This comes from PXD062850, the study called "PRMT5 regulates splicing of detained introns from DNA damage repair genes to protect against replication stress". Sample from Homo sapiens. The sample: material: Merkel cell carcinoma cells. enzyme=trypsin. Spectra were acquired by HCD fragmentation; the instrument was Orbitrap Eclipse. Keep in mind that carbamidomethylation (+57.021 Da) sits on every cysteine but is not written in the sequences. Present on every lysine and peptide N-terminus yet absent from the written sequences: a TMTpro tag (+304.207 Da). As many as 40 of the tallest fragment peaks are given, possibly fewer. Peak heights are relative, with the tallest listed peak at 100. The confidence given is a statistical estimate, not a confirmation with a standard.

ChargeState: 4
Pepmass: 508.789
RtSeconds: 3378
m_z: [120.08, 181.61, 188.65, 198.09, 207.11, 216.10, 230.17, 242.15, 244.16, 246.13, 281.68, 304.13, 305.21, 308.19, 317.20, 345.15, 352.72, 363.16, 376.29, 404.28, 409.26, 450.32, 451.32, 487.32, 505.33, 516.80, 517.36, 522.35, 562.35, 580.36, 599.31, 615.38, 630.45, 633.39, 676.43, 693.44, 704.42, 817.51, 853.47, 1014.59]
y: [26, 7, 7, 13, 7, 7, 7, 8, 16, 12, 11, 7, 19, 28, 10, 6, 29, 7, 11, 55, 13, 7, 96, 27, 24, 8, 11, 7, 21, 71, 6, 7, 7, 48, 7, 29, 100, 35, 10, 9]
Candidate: VTQAIQSFCLEK
Probability correct: 99%
Monoisotopic mass: 2031.1320 Da; Intensity explained: 78%; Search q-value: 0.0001; Source protein: Double-strand break repair protein MRE11 (MRE11, P49959); Taxon: Homo sapiens
Fragment ions: 451.32 -> y1+ +K, 580.36 -> y2+ +E, 693.44 -> y3+ +L, 853.47 -> y4+ +C, 404.28 -> b1+ +V, 505.33 -> b2+ +T, 633.39 -> b3+ +Q, 704.42 -> b4+ +A, 817.51 -> b5+ +I, 562.35 -> y2-H2O+, 281.68 -> y2-H2O++, 599.31 -> y7-H2O++, 487.32 -> b2-H2O+, 615.38 -> b3-H2O+, 1014.59 -> b7-H2O+, 376.29 -> a1+, 676.43 -> a4+, 198.09 -> internal QS-H2O, 216.10 -> internal QS, 242.15 -> internal IQ, 345.15 -> internal QSF-H2O, 363.16 -> internal QSF, 120.08 -> Imm-F, 305.21 -> cleaved tag